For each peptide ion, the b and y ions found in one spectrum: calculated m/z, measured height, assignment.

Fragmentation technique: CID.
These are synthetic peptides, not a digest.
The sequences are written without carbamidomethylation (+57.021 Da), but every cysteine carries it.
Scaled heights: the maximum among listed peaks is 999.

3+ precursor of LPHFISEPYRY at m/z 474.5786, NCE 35
182.081 40 y1
299.653 999 y4(2+)
304.681 20 b5(2+)
338.182 40 y2
348.203 30 b3
407.690 30 y6(2+)
412.719 270 b7(2+)
461.245 40 b8(2+)
495.271 50 b4
501.246 110 y3
537.766 10 y8(2+)
598.298 799 y4
606.296 20 y9(2+)
608.355 90 b5
620.827 50 b10(2+)
654.822 40 y10(2+)
695.388 40 b6
727.341 30 y5
814.373 30 y6
824.430 200 b7

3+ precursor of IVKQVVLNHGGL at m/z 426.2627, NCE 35
213.160 120 b2
246.145 20 y3
249.127 20 y5(2+)
284.694 90 b5(2+)
305.669 150 y6(2+)
334.229 529 b6(2+)
341.255 50 b3
355.203 140 y7(2+)
383.204 40 y4
390.771 190 b7(2+)
404.737 50 y8(2+)
469.313 30 b4
497.247 250 y5
516.322 310 b9(2+)
532.814 559 y10(2+)
544.832 30 b10(2+)
568.382 300 b5
573.343 210 b11(2+)
582.348 190 y11(2+)
610.331 999 y6
667.450 220 b6
709.399 100 y7

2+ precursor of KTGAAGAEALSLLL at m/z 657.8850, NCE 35
245.186 140 y2
358.208 50 b4
429.246 50 b5
445.302 50 y4
486.267 20 b6
535.796 400 b12(2+)
557.304 210 b7
558.386 60 y5
592.338 999 b13(2+)
629.423 50 y6
686.347 70 b8
757.384 60 b9
758.466 40 y7
829.503 20 y8
870.468 240 b10
886.524 10 y9
957.500 120 b11
1070.584 490 b12
1183.668 30 b13

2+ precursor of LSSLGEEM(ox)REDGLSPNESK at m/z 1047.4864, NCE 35
574.283 480 y5
574.766 160 b10(2+)
661.315 440 y6
754.338 40 y13(2+)
774.399 40 y7
831.421 999 y8
847.370 40 y15(2+)
930.918 120 b17(2+)
946.448 80 y9
947.428 200 y17(2+)
974.434 80 b18(2+)
990.944 40 y18(2+)
1019.483 80 b9
1148.525 80 b10
1263.552 759 b11
1320.574 40 b12
1378.627 80 y12
1433.658 360 b13
1520.690 280 b14
1860.828 80 b17